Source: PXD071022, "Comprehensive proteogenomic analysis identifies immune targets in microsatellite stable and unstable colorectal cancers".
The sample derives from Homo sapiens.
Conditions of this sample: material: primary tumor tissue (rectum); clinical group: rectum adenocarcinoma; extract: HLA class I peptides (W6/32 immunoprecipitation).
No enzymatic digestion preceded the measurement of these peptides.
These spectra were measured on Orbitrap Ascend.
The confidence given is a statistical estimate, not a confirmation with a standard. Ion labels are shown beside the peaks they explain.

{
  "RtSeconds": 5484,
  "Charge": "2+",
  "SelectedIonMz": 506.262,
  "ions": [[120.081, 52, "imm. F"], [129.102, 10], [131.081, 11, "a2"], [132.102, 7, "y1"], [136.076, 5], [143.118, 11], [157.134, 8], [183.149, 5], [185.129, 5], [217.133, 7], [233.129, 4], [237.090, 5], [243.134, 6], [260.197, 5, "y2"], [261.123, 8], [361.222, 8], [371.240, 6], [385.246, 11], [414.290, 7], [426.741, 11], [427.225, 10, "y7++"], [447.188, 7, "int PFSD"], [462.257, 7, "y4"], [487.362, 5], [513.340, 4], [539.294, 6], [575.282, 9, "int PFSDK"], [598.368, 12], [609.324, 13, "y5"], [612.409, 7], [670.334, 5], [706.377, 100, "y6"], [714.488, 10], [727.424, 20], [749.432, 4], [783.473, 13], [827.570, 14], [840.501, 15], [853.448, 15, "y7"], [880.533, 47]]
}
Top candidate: SAFPFSDKL (prob. 0.99)
Chemical formula: C48H70N10O14 | Monoisotopic mass: 1010.5073 Da | Share of listed intensity explained: 46% | Protein match: Clathrin interactor 1 (CLINT1, Q14677) | Taxon: Homo sapiens | Neutral mass: 1010.509 Da